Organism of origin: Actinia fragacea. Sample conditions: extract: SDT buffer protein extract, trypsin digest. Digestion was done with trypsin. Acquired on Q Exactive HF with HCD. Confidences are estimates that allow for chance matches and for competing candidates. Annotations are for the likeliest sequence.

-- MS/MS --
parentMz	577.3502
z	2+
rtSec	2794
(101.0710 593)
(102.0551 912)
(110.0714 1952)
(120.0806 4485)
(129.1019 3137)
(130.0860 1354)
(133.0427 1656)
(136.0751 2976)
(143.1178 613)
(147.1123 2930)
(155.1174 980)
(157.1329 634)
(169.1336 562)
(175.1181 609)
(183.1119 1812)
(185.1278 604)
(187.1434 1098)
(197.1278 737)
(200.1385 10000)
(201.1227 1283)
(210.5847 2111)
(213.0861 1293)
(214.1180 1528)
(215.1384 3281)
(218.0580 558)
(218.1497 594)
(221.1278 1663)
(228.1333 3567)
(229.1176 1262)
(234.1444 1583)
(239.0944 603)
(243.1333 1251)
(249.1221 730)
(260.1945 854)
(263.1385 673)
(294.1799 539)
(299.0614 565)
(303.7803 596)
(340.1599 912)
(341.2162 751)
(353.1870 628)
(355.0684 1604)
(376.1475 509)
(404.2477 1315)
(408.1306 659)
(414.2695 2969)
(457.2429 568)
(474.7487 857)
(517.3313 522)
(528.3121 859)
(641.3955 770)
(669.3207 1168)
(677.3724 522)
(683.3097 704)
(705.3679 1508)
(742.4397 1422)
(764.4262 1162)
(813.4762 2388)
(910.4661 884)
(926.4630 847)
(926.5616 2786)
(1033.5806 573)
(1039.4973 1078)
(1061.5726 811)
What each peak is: 147.11 (y(1)), 218.15 (y(2)), 414.27 (y(4)), 528.31 (y(5)), 641.40 (y(6)), 742.44 (y(7)), 813.48 (y(8)), 926.56 (y(9)), 228.13 (b(2)), 341.22 (b(3)), 129.10 (y(1)-H2O), 130.09 (y(1)-NH3), 201.12 (y(2)-NH3), 200.14 (a(2))
Sequence: NIIATLNPVAK [0.99]
PTMs: none
Monoisotopic mass: 1152.6867 Da
Protein: Glutaminyl-peptide cyclotransferase (LOC116294918, A0A6P8I0R3)